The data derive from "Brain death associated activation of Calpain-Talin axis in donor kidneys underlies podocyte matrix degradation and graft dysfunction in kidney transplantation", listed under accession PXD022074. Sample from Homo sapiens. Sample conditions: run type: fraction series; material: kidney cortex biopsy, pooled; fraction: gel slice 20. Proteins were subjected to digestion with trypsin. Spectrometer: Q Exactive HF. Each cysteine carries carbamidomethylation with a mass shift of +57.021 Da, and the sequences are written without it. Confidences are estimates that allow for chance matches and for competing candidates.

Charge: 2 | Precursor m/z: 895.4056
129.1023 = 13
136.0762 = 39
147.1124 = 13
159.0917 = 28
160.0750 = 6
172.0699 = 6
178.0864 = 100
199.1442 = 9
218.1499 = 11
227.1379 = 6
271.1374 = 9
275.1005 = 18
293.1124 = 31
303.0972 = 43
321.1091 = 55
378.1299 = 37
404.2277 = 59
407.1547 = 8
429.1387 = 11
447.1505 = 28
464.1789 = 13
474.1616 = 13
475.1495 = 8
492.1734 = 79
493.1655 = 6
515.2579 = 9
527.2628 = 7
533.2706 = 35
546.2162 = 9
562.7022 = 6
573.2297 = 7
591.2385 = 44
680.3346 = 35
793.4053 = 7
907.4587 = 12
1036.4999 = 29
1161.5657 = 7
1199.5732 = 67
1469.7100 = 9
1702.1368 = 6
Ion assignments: 147.1124 is y1, 218.1499 is y2, 404.2277 is y3, 533.2706 is y4, 680.3346 is y5, 907.4587 is y7, 1036.4999 is y8, 1199.5732 is y9, 1469.7100 is y12, 321.1091 is b2, 378.1299 is b3, 492.1734 is b4, 591.2385 is b5, 129.1023 is y1-H2O, 515.2579 is y4-H2O, 303.0972 is b2-H2O, 474.1616 is b4-H2O, 475.1495 is b4-NH3, 573.2297 is b5-H2O, 178.0864 is a1, 293.1124 is a2, 464.1789 is a4, 172.0699 is internal-GN, 271.1374 is internal-GNV, 407.1547 is internal-YEN, 136.0762 is Imm-Y, 159.0917 is Imm-W
Possible peptides:
  (ac)-YDGNVYENLFEWAK (85%)
Monoisotopic mass: 1788.7995 Da | Matched intensity: 87% | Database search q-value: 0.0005 | Protein: Peroxisomal acyl-coenzyme A oxidase 1 (ACOX1, Q15067) | Protein positions: 624-637 | Species: Homo sapiens | Stretches of unproven order: Y1-D2, N8-L9